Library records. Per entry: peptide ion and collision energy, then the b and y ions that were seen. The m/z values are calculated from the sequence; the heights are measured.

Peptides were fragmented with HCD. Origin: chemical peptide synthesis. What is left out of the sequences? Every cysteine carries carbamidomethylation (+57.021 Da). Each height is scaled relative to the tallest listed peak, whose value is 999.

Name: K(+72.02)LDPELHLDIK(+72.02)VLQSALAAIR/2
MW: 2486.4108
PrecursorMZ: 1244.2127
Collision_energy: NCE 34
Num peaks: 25
175.12 360 y1
314.21 227 b2
429.23 386 b3
430.28 92 y4
543.36 159 y5
614.40 107 y6
655.33 116 b5
701.43 233 y7
768.41 140 b6
829.49 248 y8
860.51 123 y15 2+
905.47 320 b7
942.57 537 y9
1018.56 277 b8
1030.10 234 y18 2+
1041.64 519 y10
1133.58 159 b9
1241.76 605 y11
1246.67 94 b10
1354.84 626 y12
1446.78 105 b11
1469.87 999 y13
1582.95 754 y14
1720.01 447 y15
1833.10 115 y16

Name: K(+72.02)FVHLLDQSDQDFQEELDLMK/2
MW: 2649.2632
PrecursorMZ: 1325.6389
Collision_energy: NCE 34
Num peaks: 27
147.11 385 y1
278.15 340 y2
348.19 471 b2
391.24 421 y3
447.26 557 b3
506.26 364 y4
584.32 999 b4
619.35 317 y5
697.40 887 b5
748.39 280 y6
749.86 150 b12 2+
810.49 520 b6
877.43 184 y7
925.51 592 b7
951.95 186 b15 2+
1053.57 167 b8
1102.51 203 y18 2+
1140.60 172 b9
1152.56 318 y9
1255.63 328 b10
1383.69 215 b11
1395.65 150 y11
1498.72 374 b12
1597.71 184 y13
1645.79 177 b13
1773.84 145 b14
1840.79 226 y15

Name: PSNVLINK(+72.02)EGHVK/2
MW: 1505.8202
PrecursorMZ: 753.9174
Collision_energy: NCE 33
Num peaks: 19
147.11 94 y1
185.09 224 b2
246.18 91 y2
299.14 969 b3
383.24 124 y3
398.20 900 b4
440.26 332 y4
511.29 405 b5
569.30 177 y5
624.37 81 b6
631.33 39 b11 2+
769.42 203 y6
883.46 784 y7
996.55 943 y8
1109.63 999 y9
1208.70 179 y10
1261.65 52 b11
1322.74 157 y11
1409.77 166 y12

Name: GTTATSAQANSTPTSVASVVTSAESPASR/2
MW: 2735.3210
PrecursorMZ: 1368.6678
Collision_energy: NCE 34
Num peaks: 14
175.12 188 y1
430.24 375 y4
517.27 335 y5
646.32 128 y6
717.35 193 y7
804.38 201 y8
905.43 432 y9
1004.50 470 y10
1190.60 237 y12
1261.64 460 y13
1645.84 999 y17
1746.89 198 y18
1833.92 147 y19
1947.96 127 y20